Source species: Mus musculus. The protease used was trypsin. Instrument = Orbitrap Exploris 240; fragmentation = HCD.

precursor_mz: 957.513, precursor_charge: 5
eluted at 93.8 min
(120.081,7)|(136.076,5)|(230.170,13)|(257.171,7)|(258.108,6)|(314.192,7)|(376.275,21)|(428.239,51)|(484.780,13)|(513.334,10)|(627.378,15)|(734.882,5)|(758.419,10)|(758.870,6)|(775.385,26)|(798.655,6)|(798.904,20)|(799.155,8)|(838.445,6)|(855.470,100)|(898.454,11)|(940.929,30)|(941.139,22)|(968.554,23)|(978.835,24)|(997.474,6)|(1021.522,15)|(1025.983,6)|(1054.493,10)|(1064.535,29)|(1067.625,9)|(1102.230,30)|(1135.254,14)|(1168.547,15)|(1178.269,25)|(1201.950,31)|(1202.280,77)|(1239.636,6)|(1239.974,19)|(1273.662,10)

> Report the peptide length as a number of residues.
Residues: 36.

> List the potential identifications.
[+229.1629]-AMEVDERPTEQYSDIGGLDK[+229.1629]QIQELVEAIVLPMNHK[+229.1629]
Est. probability: 0.99

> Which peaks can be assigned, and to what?
136.076 Imm-Y, 230.170 intact tag, 257.171 y2^2, 258.108 int. EQ, 314.192 y3^2, 376.275 y1, 428.239 y5^2, 484.780 y6^2, 513.334 y2, 627.378 y3, 758.419 y4, 775.385 b5, 838.445 y5-NH3, 855.470 y5, 898.454 b20^3, 940.929 b14^2, 941.139 b21^3, 968.554 y6, 978.835 b22^3, 997.474 b15^2, 1021.522 b23^3, 1025.983 b16^2, 1054.493 b17^2, 1064.535 b24^3, 1067.625 y7, 1102.230 b25^3, 1135.254 b26^3, 1168.547 b19^2, 1178.269 b27^3, 1201.950 b28^3, 1202.280 b28^3 isotope, 1239.636 b29^3, 1239.974 b29^3 isotope

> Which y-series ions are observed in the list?
y1, y2, y3, y4, y5, y6 and y7.